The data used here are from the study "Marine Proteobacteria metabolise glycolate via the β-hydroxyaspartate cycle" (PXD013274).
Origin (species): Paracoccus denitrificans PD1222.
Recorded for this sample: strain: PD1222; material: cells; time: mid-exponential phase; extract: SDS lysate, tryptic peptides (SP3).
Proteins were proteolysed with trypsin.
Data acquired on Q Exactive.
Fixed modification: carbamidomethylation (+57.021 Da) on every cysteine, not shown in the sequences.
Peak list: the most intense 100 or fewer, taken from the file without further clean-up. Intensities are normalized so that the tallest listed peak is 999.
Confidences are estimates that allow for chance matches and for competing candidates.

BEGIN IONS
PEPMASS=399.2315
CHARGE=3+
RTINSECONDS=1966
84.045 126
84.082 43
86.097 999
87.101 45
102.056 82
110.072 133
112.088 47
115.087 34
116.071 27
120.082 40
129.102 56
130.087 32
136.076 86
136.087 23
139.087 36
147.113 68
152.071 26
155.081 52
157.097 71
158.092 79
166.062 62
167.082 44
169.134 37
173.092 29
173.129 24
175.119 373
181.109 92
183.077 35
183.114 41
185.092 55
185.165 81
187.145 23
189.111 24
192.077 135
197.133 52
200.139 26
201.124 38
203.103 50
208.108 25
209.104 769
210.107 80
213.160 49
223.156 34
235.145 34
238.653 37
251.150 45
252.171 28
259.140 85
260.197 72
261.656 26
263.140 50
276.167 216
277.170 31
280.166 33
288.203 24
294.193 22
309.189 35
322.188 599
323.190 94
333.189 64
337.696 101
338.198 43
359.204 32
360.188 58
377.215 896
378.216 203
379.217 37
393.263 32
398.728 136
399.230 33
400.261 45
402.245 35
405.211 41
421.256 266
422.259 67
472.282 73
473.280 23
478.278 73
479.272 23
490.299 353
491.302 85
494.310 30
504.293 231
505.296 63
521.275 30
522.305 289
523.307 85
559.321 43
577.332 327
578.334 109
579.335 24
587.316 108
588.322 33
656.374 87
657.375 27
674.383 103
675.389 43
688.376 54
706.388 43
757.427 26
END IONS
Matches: {"AHIVTPSITTR": "99%"}
Modifications: none | Precursor mass error: +0.5 ppm | Matched intensity: 79% | Bonds covered: 9 of 10 | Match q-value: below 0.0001 | Protein match: Malate dehydrogenase (Oxaloacetate-decarboxylating) (NADP(+))., Phosphate acetyltransferase (Pden_2224, A1B472) | Location: 732-742 | Measured neutral mass: 1194.673 Da
Ion assignments: imm. L/I = 86.097, imm. L/I isotope = 87.101, imm. H = 110.072, imm. R-NH3 = 112.088, int. PS-CO = 157.097, y1-NH3 = 158.092, int. PS-H2O = 167.082, int. VT-CO = 173.129, y1 = 175.119, a2 = 181.109, int. VT-H2O = 183.114, int. PS = 185.092, int. IV-CO = 185.165, y3 2+ = 189.111, int. VT = 201.124, int. TT = 203.103, b2 = 209.104, b2 isotope = 210.107, int. IV = 213.160, int. HI-CO = 223.156, int. HI = 251.150, y2-NH3 = 259.140, b5 2+ = 261.656, y2 = 276.167, y2 isotope = 277.170, y5-H2O 2+ = 280.166, a3 = 294.193, b3 = 322.188, b3 isotope = 323.190, y6 2+ = 337.696, y6 2+ isotope = 338.198, y3-H2O = 359.204, y3-NH3 = 360.188, y3 = 377.215, y3 isotope = 378.216, y3 2nd isotope = 379.217, a4 = 393.263, prec 3+ = 399.230, b4 = 421.256, b4 isotope = 422.259, y4 = 490.299, y4 isotope = 491.302, a5 = 494.310, b5-H2O = 504.293, b5-H2O isotope = 505.296, b5 = 522.305, b5 isotope = 523.307, y5-H2O = 559.321, y5 = 577.332, y5 isotope = 578.334, y5 2nd isotope = 579.335, y6-H2O = 656.374, y6-H2O isotope = 657.375, y6 = 674.383, y6 isotope = 675.389, b7-H2O = 688.376, b7 = 706.388, y7-H2O = 757.427